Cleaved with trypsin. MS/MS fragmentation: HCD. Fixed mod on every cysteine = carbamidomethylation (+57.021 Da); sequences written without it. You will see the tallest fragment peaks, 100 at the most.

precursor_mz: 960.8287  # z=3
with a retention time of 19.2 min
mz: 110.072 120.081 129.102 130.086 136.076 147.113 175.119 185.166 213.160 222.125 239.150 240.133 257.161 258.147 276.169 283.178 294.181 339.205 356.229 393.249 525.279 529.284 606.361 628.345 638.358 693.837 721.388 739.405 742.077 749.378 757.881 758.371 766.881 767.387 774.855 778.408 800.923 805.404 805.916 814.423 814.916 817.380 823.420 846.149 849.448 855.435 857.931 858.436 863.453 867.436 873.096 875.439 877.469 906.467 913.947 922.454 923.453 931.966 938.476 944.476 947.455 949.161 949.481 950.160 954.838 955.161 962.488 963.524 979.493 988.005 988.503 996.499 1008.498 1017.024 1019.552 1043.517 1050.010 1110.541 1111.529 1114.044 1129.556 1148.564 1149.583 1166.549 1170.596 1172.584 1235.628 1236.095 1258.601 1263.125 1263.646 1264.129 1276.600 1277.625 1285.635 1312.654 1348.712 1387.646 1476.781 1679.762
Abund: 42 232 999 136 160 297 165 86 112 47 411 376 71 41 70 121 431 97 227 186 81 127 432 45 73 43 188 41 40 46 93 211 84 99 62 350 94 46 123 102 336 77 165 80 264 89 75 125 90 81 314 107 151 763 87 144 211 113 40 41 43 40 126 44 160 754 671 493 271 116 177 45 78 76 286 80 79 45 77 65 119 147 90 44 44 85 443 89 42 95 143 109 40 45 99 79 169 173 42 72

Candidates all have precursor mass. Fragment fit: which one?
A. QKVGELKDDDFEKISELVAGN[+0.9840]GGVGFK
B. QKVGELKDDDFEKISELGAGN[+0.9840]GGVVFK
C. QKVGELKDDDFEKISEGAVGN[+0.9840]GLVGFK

The answer is B. Matching the b and y ions to the spectrum gives 14 for A, 18 for B and 12 for C.

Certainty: 0.99
Assignments: 120.08 b2-H2O++; 129.10 y1-H2O; 130.09 y1-NH3; 147.11 y1; 239.15 b2-H2O; 240.13 b2-NH3; 257.16 b2; 276.17 y2-H2O; 294.18 y2; 339.21 b3-NH3; 356.23 b3; 393.25 y3; 606.36 y6; 638.36 b6-NH3; 693.84 b12-H2O++; 721.39 y7; 757.88 b13-H2O++; 758.37 b13-NH3++; 766.88 b13++; 767.39 b13++ iso1; 778.41 y8; 814.42 b14-H2O++; 814.92 b14-NH3++; 823.42 b14++; 849.45 y9; 857.93 b15-H2O++; 858.44 b15-NH3++; 875.44 y25+++; 906.47 y10; 922.45 b16-H2O++; 979.49 b17-NH3++; 988.01 b17++; 988.50 b17++ iso1; 996.50 b9-NH3; 1019.55 y11; 1043.52 b19-NH3++; 1110.54 b10-H2O; 1111.53 b10-NH3; 1235.63 y13; 1236.10 b24-NH3++; 1258.60 b11-NH3; 1263.13 y24++; 1285.64 b25-NH3++; 1312.65 y25++; 1348.71 y14; 1387.65 b12-NH3